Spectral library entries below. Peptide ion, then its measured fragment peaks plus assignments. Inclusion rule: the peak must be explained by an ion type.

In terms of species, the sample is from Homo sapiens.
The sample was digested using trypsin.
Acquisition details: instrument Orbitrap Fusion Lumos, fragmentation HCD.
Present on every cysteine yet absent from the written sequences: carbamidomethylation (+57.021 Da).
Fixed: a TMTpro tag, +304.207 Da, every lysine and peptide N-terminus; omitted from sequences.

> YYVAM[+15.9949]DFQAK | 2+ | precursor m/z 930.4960
120.0807   5 <immonium F>
305.2141   17 <cleaved tag>
440.2823   12 <a1>
451.3193   33 <y1>
468.2771   31 <b1>
522.3564   19 <y2>
603.3454   9 <a2>
631.3398   30 <b2>
650.4143   7 <y3>
702.4128   12 <a3>
730.4080   26 <b3>
797.4818   18 <y4>
801.4451   17 <b4>
898.4950   100 <precursor-CH4SO^2>
912.5084   9 <y5>
995.5449   10 <y6-CH4SO>
999.5078   14 <b6-CH4SO>
1063.5052   7 <b6>
1066.5819   18 <y7-CH4SO>
1130.5785   6 <y7>
1165.6483   7 <y8-CH4SO>
1274.6329   7 <b8-CH4SO>
1328.7136   10 <y9-CH4SO>
1392.7097   4 <y9>
How sure: confident, 99%

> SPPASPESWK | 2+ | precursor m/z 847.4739
305.2138   22 <cleaved tag>
353.1815   11 <int. PPAS>
364.2508   13 <a1>
392.2457   88 <b1>
451.3191   39 <y1>
579.2766   6 <int. PPASPE>
603.3275   10 <y8^2>
637.3981   12 <y2>
642.8478   6 <y9-H2O^2>
651.8532   89 <y9^2>
657.3868   8 <b4>
716.4250   4 <a5>
724.4295   22 <y3>
744.4193   22 <b5>
838.4647   6 <precursor-H2O^2>
853.4717   4 <y4>
950.5245   67 <y5>
970.5146   6 <b7>
1037.5563   26 <y6>
1057.5464   5 <b8>
1108.5917   8 <y7>
1205.6448   20 <y8>
1243.6239   4 <b9>
1284.6886   8 <y9-H2O>
1302.6978   100 <y9>
How sure: confident, 99%

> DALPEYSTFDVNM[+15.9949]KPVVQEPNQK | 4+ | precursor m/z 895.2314
120.0805   5 <immonium F>
136.0753   19 <immonium Y>
169.1330   5 <int. PV-CO>
197.1278   7 <int. PV>
212.1024   8 <int. PN>
227.1020   10 <int. PE>
258.1078   5 <int. QE>
305.2138   17 <cleaved tag>
364.1497   5 <int. TFD>
387.2267   6 <y4-NH3^2>
390.1652   5 <int. PEY>
395.7401   27 <y4^2>
420.2406   12 <b1>
451.1821   4 <int. STFD>
451.3193   40 <y1>
491.2777   19 <b2>
553.2973   6 <int. PVVQE>
562.3514   6 <y2-NH3>
576.3669   8 <a3>
579.3776   17 <y2>
580.3438   4 <int. M[+15.9949]K>
604.3616   100 <b3>
676.3939   5 <y3-NH3>
693.4207   12 <y3>
694.3867   10 <int. NM[+15.9949]K>
773.4468   6 <y4-NH3>
790.4729   74 <y4>
830.4568   46 <b5>
888.0358   8 <y10^2>
901.5046   8 <y5-H2O>
919.5151   10 <y5>
993.5196   20 <b6>
1018.5745   7 <y12^2>
1030.5475   6 <y6-NH3>
1047.5736   8 <y6>
1062.5405   6 <b7-H2O>
1080.5514   9 <b7>
1118.5732   15 <b14^2>
1146.6406   6 <y7>
1163.5885   10 <b8-H2O>
1181.5988   4 <b8>
1342.7623   12 <y9>
1443.6945   9 <b10>
How sure: confident, 99%

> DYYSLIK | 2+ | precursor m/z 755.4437
136.0753   5 <immonium Y>
305.2138   21 <cleaved tag>
420.2405   60 <b1>
451.3191   100 <y1>
555.3084   6 <a2>
564.4030   43 <y2>
583.3034   28 <b2>
677.4869   22 <y3>
718.3715   15 <a3>
746.3665   40 <b3>
746.4383   14 <precursor-H2O^2>
764.5181   43 <y4>
805.4029   4 <a4>
815.3864   9 <b4-H2O>
833.3985   37 <b4>
918.4861   9 <a5>
927.5814   21 <y5>
928.4713   22 <b5-H2O>
946.4822   64 <b5>
1031.5699   6 <a6>
1059.5659   68 <b6>
1090.6444   40 <y6>
How sure: confident, 99%

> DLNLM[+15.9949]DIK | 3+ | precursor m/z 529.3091
261.1262   2 <int. LM[+15.9949]>
263.0692   12 <int. M[+15.9949]D>
305.2140   5 <cleaved tag>
376.1531   9 <int. LM[+15.9949]D>
413.7352   5 <y4^2>
420.2408   15 <b1>
451.3194   100 <y1>
505.3298   2 <a2>
507.9753   8 <precursor-CH4SO^3>
533.3248   17 <b2>
564.4033   28 <y2>
619.3725   5 <a3>
647.3674   95 <b3>
661.4196   4 <y3-H2O>
679.4300   48 <y3>
732.4565   6 <a4>
742.4412   2 <b4-H2O>
743.4279   2 <b4-NH3>
760.4514   42 <b4>
762.4668   6 <y4-CH4SO>
826.4648   6 <y4>
907.4856   3 <b5>
958.5146   5 <b6-CH4SO>
1005.4880   2 <b6-NH3>
1022.5121   12 <b6>
How sure: probable, 95%

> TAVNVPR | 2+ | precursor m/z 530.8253
112.0869   5 <immonium R-NH3>
175.1188   17 <y1>
255.1450   66 <y2-NH3>
272.1716   34 <y2>
305.2145   10 <cleaved tag>
371.2398   10 <y3>
406.2618   15 <b1>
449.3039   9 <a2>
468.2555   7 <y4-NH3>
477.2990   24 <b2>
485.2827   8 <y4>
521.8206   18 <precursor-H2O^2>
522.3137   8 <precursor-NH3^2>
576.3674   28 <b3>
584.3509   7 <y5>
655.3877   16 <y6>
662.4147   5 <a4>
690.4096   100 <b4>
761.4834   15 <a5>
789.4778   83 <b5>
How sure: confident, 99%